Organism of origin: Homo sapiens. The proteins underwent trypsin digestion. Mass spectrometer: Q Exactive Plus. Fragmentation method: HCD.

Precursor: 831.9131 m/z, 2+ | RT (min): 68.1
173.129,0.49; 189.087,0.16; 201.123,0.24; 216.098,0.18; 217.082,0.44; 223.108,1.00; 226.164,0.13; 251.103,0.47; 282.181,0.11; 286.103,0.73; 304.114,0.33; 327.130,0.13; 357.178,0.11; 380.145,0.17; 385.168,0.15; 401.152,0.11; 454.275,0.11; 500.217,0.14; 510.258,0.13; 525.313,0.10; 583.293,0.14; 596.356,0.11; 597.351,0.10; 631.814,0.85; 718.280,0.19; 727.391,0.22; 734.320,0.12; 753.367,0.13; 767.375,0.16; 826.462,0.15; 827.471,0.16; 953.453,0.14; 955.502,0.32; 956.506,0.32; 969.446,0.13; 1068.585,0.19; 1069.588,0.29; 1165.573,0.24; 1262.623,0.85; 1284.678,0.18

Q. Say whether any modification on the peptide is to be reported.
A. Yes. To report: a heavy SILAC label on K15.

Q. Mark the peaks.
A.
| m/z | ion |
|---|---|
| 223.11 | a2 |
| 226.16 | y2 |
| 251.10 | b2 |
| 380.15 | b3 |
| 454.28 | y4 |
| 525.31 | y5 |
| 596.36 | y6 |
| 727.39 | y7 |
| 826.46 | y8 |
| 827.47 | y8 isotope |
| 955.50 | y9 |
| 956.51 | y9 isotope |
| 1068.59 | y10 |

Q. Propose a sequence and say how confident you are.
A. SYESQIEVMAAEVAK[+8.0142] (confidence 99%)

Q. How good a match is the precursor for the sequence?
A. Compared with the calculated m/z (831.9104), the error amounts to +3.3 ppm.

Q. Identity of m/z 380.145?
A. Peak m/z 380.145 -> b3: the first 3 residues (SYE), charge 1+.

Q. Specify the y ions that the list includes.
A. y2, y4, y5, y6, y7, y8, y9 and y10.